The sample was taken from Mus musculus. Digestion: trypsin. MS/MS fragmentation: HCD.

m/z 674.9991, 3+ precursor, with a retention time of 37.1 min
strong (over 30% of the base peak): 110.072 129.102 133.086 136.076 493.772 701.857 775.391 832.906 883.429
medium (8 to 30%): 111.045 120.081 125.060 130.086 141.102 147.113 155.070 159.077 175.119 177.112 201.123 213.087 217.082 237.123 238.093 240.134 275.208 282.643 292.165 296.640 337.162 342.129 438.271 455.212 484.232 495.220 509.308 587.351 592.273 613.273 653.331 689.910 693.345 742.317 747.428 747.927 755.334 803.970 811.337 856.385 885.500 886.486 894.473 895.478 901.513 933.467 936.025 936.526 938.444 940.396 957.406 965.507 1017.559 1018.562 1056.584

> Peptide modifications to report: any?
No modification to report.

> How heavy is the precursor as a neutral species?
2021.975 Da; that is (m/z − 1.00728) times 3.

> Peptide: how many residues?
Its length is 19 residues.

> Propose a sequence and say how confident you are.
GTVTDFPGFDGRADAEVLR, high

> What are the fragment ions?
imm. F at 120.08, b2 at 159.08, y1 at 175.12, b3-H2O at 240.13, y9++ at 493.77, y5 at 587.35, y12++ at 653.33, y13-NH3++ at 693.35, y13++ at 701.86, y14++ at 775.39, y15++ at 832.91, y16++ at 883.43

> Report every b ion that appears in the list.
b2.

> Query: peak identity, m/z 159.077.
The ion observed at m/z 159.077 is b2. It represents the first 2 residues (GT), charge 1+.

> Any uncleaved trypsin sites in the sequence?
1 left uncut: after R12.